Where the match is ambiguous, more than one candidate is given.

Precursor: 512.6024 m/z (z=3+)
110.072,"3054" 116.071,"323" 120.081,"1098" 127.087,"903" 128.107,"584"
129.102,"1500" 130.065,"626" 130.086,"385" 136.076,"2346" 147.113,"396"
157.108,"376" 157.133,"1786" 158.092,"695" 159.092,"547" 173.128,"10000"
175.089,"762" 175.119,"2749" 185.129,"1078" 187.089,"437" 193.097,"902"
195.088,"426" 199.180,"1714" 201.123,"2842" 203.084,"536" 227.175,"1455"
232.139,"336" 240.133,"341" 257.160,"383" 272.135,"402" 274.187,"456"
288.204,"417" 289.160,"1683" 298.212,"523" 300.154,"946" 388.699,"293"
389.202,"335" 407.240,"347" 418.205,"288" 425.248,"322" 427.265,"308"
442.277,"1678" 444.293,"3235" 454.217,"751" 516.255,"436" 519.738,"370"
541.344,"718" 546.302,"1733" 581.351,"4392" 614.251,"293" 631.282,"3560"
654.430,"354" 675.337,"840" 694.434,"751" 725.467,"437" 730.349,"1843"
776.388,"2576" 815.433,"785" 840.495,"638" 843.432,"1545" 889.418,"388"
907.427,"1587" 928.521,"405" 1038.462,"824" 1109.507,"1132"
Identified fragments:
175.119,y1
289.160,y2
418.205,y3
546.302,y4
675.337,y5
776.388,y6
388.699,y6(2+)
907.427,y7
454.217,y7(2+)
1038.462,y8
519.738,y8(2+)
1109.507,y9
201.123,b2
157.108,y1-H2O
158.092,y1-NH3
272.135,y2-NH3
889.418,y7-H2O
843.432,b8-H2O
173.128,a2
157.133,internal LA-CO
175.089,internal AM-CO
185.129,internal LA
199.180,internal LL-CO
203.084,internal AM
227.175,internal LL
298.212,internal LLA
Proposed sequence: SLLLAMMTEKENR
P(correct): 99%
Modifications: none; Calculated mass: 1534.7847 Da; Intensity explained: 51%; Bond coverage: 10 of 12; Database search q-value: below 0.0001; Protein match: Small GTP-binding domain protein (BG04_3750, A0A0B6APF8); Location: 257-269; Measured neutral mass: 1534.785 Da; Order not fixed by the main ion series: S1-L2
Further peaks fit a co-eluting peptide: RPFDDVLIHGLVR [z=3] - y2 274.187, y4 444.293, b4 516.255, y5 581.351, b5 631.282, y6 694.434, b6 730.349

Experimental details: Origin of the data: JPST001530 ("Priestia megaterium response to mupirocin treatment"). The material is from Priestia megaterium NBRC 15308 = ATCC 14581. Sample details: strain: NBRC 15308 (ATCC 14581). The proteins underwent trypsin digestion. Mass spectrometer: Q Exactive.